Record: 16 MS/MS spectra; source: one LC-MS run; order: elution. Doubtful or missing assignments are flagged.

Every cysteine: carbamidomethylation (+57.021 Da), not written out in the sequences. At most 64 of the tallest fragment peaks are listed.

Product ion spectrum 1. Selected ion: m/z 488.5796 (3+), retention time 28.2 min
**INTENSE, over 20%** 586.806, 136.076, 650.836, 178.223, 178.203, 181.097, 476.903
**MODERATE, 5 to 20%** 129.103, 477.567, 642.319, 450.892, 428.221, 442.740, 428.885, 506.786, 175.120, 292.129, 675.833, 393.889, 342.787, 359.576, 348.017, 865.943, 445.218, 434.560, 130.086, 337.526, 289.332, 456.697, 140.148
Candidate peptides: {"YQCKNYYRLR": "near certain, 99%"}
Peak annotations: imm Y 136.076, y1+ 175.120, b2+ 292.129, y6++ 442.740, y7++ 506.786, y8++ 586.806, y9-NH3++ 642.319, y9++ 650.836

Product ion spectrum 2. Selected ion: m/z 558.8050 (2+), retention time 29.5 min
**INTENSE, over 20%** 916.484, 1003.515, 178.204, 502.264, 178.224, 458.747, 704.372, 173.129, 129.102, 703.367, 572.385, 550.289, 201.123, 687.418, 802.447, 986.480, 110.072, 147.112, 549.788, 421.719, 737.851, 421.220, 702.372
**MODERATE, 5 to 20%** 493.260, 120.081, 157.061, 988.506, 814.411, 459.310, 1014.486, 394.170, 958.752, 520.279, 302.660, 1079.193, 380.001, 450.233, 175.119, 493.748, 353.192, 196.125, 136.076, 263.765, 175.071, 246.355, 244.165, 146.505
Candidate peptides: {"LSNDDLRVGK": "near certain, 99%"}
Peak annotations: y1-H2O+ 129.102, y1+ 147.112, a2+ 173.129, b2+ 201.123, y8-NH3++ 450.233, y8++ 458.747, y4+ 459.310, y9-H2O++ 493.260, y9-NH3++ 493.748, y9++ 502.264, p-NH3++ 550.289, y5+ 572.385, y6+ 687.418, y7+ 802.447, b7+ 814.411, y8+ 916.484, y9-NH3+ 986.480, y9+ 1003.515

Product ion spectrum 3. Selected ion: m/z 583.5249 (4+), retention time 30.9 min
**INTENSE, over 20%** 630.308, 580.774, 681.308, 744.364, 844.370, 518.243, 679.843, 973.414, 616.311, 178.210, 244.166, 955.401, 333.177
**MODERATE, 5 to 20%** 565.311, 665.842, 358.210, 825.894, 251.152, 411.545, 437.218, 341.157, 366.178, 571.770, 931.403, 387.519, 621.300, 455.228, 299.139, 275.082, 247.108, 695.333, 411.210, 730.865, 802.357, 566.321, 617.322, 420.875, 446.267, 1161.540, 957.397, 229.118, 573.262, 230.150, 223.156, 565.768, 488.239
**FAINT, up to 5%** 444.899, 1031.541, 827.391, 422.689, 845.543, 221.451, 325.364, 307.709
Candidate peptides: {"TKEEYRHSEVVEYYCNPK": "near certain, 99%"}
Peak annotations: internal EV 229.118, b2+ 230.150, y2+ 244.166, internal CN 275.082, y5++ 341.157, y3+ 358.210, b9+++ 387.519, y6++ 422.689, b4+ 488.239, y4+ 518.243, b9-H2O++ 571.770, b9++ 580.774, b10-H2O++ 621.300, b10++ 630.308, b11++ 679.843, y5+ 681.308, b12++ 744.364, b13++ 825.894, y6+ 844.370, y7-H2O+ 955.401, y7+ 973.414

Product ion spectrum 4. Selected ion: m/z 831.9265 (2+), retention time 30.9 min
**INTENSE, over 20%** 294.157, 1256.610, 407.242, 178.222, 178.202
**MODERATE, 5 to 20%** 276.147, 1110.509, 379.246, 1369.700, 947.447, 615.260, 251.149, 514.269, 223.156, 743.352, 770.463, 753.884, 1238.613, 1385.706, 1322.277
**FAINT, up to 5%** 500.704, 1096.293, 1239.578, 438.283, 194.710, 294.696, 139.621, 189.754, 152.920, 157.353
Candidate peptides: {"GVHIPNCDKKGFYK": "very likely, 90%"}
Peak annotations: b3-H2O+ 276.147, b3+ 294.157, a4+ 379.246, b4+ 407.242, y4+ 514.269, internal PNCDK 615.260, internal PNCDKK 743.352, y12++ 753.884, y6+ 770.463, y10-H2O+ 1238.613, y10-NH3+ 1239.578, y10+ 1256.610, y11+ 1369.700

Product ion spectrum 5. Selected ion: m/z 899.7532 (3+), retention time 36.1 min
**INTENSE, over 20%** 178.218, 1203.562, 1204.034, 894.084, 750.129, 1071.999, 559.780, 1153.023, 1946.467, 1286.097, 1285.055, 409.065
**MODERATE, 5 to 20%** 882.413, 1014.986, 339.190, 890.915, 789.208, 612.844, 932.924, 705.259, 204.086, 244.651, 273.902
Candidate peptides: {"KYTYNYEAESSSGVPGTADSRSATR": "very likely, 90%"}
Peak annotations: y6++ 339.190, y11++ 559.780, p-NH3+++ 894.084, y19++ 932.924, y22++ 1153.023, y23++ 1203.562, y24++ 1285.055

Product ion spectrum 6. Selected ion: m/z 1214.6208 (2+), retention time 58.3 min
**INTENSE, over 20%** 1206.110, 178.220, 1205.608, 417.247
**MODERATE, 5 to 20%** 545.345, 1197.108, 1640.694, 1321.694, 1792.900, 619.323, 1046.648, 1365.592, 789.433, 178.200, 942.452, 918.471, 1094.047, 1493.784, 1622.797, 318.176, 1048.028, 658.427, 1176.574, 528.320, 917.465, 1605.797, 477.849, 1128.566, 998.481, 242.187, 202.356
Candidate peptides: {"QLKEHAVEGDCDFQLLKVNGK": "very likely, 90%"}
Peak annotations: internal LK 242.187, y3+ 318.176, y4+ 417.247, y5-NH3+ 528.320, y5+ 545.345, b5-NH3+ 619.323, y6+ 658.427, b7-NH3+ 789.433, b8-NH3+ 918.471, b16++ 942.452, y9+ 1046.648, y19++ 1094.047, p-H2O++ 1205.608, p-NH3++ 1206.110, y11+ 1321.694, b12-NH3+ 1365.592, y14+ 1622.797, b14-NH3+ 1640.694, y16+ 1792.900

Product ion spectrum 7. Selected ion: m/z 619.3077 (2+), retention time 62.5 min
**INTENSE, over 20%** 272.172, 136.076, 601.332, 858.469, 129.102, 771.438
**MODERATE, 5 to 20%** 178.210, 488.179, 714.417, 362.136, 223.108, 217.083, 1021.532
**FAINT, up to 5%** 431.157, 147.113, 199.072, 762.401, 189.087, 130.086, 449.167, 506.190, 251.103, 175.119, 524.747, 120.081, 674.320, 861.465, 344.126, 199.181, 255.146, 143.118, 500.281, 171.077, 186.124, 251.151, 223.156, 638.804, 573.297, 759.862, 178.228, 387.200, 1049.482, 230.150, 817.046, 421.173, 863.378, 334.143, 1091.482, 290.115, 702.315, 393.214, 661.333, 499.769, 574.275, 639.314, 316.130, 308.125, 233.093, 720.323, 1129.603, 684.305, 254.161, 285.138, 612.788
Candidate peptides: {"ESYSGITLDPR": "near certain, 99%"}
Peak annotations: imm Y 136.076, y1+ 175.119, a2+ 189.087, b2-H2O+ 199.072, b2+ 217.083, internal SY-CO 223.108, internal SY-H2O 233.093, internal SY 251.103, y2-H2O+ 254.161, y2-NH3+ 255.146, y2+ 272.172, internal YSG-H2O 290.115, internal YSG 308.125, b3-H2O+ 362.136, y3+ 387.200, b4-H2O+ 449.167, y4+ 500.281, b5-H2O+ 506.190, y5+ 601.332, y6+ 714.417, b7-H2O+ 720.323, y7+ 771.438, y8+ 858.469, y9+ 1021.532

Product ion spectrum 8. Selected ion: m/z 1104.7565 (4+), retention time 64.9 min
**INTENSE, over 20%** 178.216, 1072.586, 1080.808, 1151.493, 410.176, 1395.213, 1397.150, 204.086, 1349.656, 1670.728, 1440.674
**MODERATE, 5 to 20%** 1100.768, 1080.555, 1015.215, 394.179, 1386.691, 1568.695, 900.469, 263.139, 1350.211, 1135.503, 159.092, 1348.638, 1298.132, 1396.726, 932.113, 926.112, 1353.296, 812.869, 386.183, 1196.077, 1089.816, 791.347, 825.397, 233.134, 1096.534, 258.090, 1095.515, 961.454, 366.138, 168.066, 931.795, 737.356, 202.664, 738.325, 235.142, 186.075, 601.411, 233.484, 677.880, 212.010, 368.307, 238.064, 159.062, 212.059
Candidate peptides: {"WSSPPHCEGLPCKSPPEISHGVVAHTSDSYQYGEEVTYK": "toss-up, 60%", "anything else": "toss-up, 40%"}
Peak annotations: imm W 159.092, y7+ 825.397, y20++ 1135.503, b10+ 1151.493, y24++ 1348.638, y25++ 1397.150, y26++ 1440.674, y13+ 1568.695

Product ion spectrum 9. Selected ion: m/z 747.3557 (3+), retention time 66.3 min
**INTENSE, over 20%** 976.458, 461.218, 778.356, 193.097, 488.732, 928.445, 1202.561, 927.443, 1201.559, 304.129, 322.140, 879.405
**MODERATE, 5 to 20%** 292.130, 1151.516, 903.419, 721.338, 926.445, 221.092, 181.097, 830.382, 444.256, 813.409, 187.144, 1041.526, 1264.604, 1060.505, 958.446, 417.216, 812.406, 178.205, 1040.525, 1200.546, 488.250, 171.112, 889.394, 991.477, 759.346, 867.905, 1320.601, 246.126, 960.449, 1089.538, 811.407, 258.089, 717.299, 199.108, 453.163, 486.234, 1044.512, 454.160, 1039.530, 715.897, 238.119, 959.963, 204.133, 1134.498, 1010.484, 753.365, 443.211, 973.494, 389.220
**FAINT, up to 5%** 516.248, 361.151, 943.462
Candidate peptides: {"GYTLADNGKACIPTGPYPCGK": "near certain, 99%"}
Peak annotations: internal PT-CO 171.112, internal PT-H2O 181.097, a2+ 193.097, internal PT 199.108, y2+ 204.133, b2+ 221.092, internal PC 258.089, b3-H2O+ 304.129, b3+ 322.140, b4-H2O+ 417.216, y4-H2O+ 443.211, y4+ 461.218, b5-H2O+ 488.250, y9++ 488.732, internal PTGPY 516.248, y6+ 721.338, y14++ 753.365, y7+ 778.356, y16++ 867.905, y8+ 879.405, y17++ 903.419, y9-H2O+ 958.446, y18++ 959.963, y9+ 976.458, b10+ 991.477, y19++ 1010.484, y10+ 1089.538, b11-NH3+ 1134.498, b11+ 1151.516, b12+ 1264.604, y12+ 1320.601

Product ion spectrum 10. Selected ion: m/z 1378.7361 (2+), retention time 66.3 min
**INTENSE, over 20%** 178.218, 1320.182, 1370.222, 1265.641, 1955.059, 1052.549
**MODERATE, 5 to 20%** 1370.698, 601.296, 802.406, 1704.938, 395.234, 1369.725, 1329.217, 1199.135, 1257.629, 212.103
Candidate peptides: {"IIPFNRLTIGEGQQHHLGGAKQAGDV": "toss-up, 60%", "anything else": "toss-up, 40%"}
Peak annotations: y9+ 802.406, y11+ 1052.549, y24++ 1265.641, b25++ 1320.182, p-H2O++ 1369.725, p-NH3++ 1370.222, b15+ 1704.938, b17+ 1955.059

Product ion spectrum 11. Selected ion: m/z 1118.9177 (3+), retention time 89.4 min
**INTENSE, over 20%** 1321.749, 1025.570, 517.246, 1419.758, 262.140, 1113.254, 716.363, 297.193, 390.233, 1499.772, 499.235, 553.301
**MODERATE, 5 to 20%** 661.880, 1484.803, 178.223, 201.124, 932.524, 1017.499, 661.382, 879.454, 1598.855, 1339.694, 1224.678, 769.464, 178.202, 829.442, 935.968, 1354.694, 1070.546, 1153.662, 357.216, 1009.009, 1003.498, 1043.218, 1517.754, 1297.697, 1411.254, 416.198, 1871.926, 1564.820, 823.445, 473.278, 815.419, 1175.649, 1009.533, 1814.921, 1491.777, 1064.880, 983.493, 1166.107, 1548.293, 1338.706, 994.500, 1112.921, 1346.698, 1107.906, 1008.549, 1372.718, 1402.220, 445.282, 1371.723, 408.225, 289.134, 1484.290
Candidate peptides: {"EVKCPFPLRPDNGFVNYPAKPVLYYKDK": "near certain, 99%"}
Peak annotations: a2+ 201.124, y2+ 262.140, internal KC 289.134, internal PAK 297.193, b3+ 357.216, y3+ 390.233, internal PVLY 473.278, b4-H2O+ 499.235, b4+ 517.246, y4+ 553.301, y11++ 661.382, y11++ iso1 661.880, y5+ 716.363, y6+ 829.442, b16++ 935.968, y17++ 1008.549, b17++ 1017.499, y8+ 1025.570, p-H2O+++ 1112.921, p-NH3+++ 1113.254, y9+ 1153.662, b10+ 1224.678, y22++ 1297.697, y11+ 1321.749, b11+ 1339.694, y24-NH3++ 1411.254, y24++ 1419.758, y12+ 1484.803, y25++ 1499.772, y13+ 1598.855

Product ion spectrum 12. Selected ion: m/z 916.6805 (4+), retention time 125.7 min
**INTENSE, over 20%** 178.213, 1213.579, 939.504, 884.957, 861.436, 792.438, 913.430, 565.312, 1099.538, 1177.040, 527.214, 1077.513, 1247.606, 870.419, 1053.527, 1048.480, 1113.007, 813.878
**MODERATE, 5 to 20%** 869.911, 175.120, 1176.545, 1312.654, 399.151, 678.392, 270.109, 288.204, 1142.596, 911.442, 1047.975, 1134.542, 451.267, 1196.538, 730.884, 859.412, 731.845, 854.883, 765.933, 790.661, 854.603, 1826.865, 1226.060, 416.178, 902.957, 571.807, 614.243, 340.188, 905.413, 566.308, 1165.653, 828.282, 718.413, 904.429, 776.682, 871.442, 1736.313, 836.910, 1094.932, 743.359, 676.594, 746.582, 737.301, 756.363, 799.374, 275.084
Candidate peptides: {"RKFWQDPALCCYLSPGDEQVNCFNINYLR": "near certain, 99%"}
Peak annotations: y1+ 175.120, internal PGD 270.109, y2+ 288.204, internal PGDE 399.151, y3+ 451.267, internal PGDEQ 527.214, y4+ 565.312, b9++ 571.807, y5+ 678.392, b11++ 731.845, y6+ 792.438, b6+ 861.436, b13++ 869.911, b13++ iso1 870.419, b14-H2O++ 904.429, b14++ 913.430, y7+ 939.504, b17++ 1047.975, b17++ iso1 1048.480, y8+ 1099.538, b9+ 1142.596, b19++ 1176.545, b19++ iso1 1177.040, y9-NH3+ 1196.538, y9+ 1213.579, b20++ 1226.060, y10+ 1312.654, b28-H2O++ 1736.313

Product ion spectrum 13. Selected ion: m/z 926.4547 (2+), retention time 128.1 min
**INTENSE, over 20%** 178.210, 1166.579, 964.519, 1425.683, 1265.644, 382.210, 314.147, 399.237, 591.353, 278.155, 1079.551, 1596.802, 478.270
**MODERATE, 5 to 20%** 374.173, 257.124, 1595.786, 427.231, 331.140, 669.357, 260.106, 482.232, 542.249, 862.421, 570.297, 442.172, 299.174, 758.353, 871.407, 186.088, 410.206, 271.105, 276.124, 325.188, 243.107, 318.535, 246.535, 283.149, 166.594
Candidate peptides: {"AGQGLCVSDPFELTVMK": "near certain, 99%"}
Peak annotations: internal GQ 186.088, b3+ 257.124, internal CV 260.106, y2+ 278.155, internal QGL 299.174, b4+ 314.147, internal PFE 374.173, a5+ 399.237, b5-NH3+ 410.206, b5+ 427.231, y4+ 478.270, y5+ 591.353, y15++ 862.421, y8+ 964.519, y9+ 1079.551, y10+ 1166.579, y11+ 1265.644, y12+ 1425.683, y14+ 1595.786, y14+ iso1 1596.802

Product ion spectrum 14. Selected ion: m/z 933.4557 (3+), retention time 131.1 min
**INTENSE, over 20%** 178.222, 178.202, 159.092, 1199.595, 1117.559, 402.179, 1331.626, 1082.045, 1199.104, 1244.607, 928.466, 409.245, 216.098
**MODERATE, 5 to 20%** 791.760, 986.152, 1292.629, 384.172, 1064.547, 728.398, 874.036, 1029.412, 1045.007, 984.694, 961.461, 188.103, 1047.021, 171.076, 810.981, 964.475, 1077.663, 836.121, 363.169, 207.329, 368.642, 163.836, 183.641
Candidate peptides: {"NTWYAAGILSFDKSCGVAEYGVYVK": "very likely, 90%"}
Peak annotations: imm W 159.092, a2+ 188.103, b2+ 216.098, internal YAAG 363.169, b3-H2O+ 384.172, b3+ 402.179, y3+ 409.245, y6+ 728.398, y8+ 928.466, y17++ 961.461, y20++ 1082.045, y21++ 1117.559, y22++ 1199.104, y11+ 1244.607, y12+ 1331.626

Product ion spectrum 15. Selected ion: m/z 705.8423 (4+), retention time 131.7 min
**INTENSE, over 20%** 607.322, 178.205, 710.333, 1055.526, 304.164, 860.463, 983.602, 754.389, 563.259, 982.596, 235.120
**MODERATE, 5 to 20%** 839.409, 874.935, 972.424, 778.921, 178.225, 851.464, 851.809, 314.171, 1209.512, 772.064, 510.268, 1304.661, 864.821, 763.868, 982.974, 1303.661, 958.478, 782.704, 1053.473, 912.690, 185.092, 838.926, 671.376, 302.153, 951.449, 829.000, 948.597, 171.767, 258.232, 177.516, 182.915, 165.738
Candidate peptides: {"HPDAAAFFDTASTGKTFPGFFPSTFR": "very likely, 90%"}
Peak annotations: internal PS 185.092, b2+ 235.120, internal FPG 302.153, y5++ 304.164, y4+ 510.268, b6+ 563.259, y5+ 607.322, b7+ 710.333, y6+ 754.389, y15++ 838.926, b19-H2O++ 951.449, y8+ 958.478, b9+ 972.424, y9+ 1055.526, y11+ 1303.661, y11+ iso1 1304.661

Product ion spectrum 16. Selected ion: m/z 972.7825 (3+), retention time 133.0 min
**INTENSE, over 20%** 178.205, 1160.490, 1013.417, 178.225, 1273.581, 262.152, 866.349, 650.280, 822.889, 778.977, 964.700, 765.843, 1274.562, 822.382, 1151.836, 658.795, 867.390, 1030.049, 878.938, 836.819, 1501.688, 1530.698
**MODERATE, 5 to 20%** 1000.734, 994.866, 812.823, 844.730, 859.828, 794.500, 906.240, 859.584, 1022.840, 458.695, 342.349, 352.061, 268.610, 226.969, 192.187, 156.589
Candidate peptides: {"QRPPDFDTSSNAVDLLFFTDESGDSR": "very likely, 90%"}
Peak annotations: y2+ 262.152, y6+ 650.280, b12++ 658.795, b14++ 765.843, b15++ 822.382, b15++ iso1 822.889, y8+ 866.349, b16++ 878.938, y9+ 1013.417, y10+ 1160.490, y11+ 1273.581, y13+ 1501.688, b14+ 1530.698

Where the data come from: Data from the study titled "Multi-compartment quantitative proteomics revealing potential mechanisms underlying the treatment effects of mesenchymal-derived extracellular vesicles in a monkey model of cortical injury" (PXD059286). The sample was sourced from Macaca mulatta. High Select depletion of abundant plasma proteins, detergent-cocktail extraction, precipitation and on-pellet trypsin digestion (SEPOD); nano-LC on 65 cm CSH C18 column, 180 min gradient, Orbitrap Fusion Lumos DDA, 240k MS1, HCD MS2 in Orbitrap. Conditions of this sample: material: depleted plasma; health: cortical injury of primary motor cortex; time: 14 days after injury (before second infusion). Protease: trypsin. Which instrument and fragmentation? Orbitrap Fusion Lumos and HCD.